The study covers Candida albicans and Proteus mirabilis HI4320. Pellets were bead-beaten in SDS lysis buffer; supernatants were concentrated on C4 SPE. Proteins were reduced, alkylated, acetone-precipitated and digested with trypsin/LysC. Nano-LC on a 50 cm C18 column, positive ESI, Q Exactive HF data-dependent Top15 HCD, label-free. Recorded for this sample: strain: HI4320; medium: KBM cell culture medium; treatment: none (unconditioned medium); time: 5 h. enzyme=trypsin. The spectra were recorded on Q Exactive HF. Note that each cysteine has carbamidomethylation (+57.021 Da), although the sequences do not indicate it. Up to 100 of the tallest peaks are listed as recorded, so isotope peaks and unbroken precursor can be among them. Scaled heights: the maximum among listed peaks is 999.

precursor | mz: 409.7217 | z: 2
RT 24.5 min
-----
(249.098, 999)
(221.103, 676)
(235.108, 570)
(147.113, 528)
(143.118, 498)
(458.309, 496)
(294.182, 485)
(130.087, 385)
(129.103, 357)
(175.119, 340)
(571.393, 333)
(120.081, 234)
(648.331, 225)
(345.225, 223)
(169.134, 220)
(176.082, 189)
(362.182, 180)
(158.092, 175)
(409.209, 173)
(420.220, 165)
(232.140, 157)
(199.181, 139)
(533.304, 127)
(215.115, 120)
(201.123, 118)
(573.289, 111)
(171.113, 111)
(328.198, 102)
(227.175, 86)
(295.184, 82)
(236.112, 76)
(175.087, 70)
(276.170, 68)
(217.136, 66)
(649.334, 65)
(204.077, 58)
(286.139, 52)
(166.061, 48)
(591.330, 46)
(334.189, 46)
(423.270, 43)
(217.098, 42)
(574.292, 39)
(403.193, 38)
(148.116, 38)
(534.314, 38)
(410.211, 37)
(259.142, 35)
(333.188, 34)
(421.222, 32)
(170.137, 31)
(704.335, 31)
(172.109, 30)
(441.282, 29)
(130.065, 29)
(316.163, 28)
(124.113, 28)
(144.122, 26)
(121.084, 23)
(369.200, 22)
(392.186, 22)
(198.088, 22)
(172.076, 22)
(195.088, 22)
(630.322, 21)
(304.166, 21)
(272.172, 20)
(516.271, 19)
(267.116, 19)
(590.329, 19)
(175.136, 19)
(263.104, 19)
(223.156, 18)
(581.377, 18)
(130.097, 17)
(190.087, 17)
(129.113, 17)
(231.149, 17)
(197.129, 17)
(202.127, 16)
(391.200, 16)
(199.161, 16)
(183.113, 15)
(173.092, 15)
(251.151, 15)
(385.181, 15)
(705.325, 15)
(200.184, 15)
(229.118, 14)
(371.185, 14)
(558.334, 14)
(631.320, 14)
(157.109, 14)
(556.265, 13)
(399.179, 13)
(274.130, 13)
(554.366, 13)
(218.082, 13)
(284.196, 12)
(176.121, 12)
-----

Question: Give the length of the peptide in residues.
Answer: The peptide has 8 residues.

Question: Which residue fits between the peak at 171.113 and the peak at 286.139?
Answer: gap=115.026; residue=aspartate (D); residue mass=115.027

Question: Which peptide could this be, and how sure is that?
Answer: GIDISGTR
Certainty: 0.98

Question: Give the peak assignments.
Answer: 175.12 y1 | 276.17 y2 | 333.19 y3 | 420.22 y4 | 533.30 y5 | 648.33 y6 | 171.11 b2 | 286.14 b3 | 157.11 y1-18 | 158.09 y1-17 | 259.14 y2-17 | 316.16 y3-17 | 403.19 y4-17 | 630.32 y6-18 | 143.12 a2 | 129.11 imm R | 144.12 a2 isotope | 176.12 y1 isotope | 421.22 y4 isotope | 631.32 y6-18 isotope | 649.33 y6 isotope

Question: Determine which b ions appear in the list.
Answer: b2 and b3.

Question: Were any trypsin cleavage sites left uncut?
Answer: Missed cleavages: none.

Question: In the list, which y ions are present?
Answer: y1, y2, y3, y4, y5 and y6.

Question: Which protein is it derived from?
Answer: Lipoprotein (nlpD, B4F222, Proteus mirabilis), residues 276 to 283.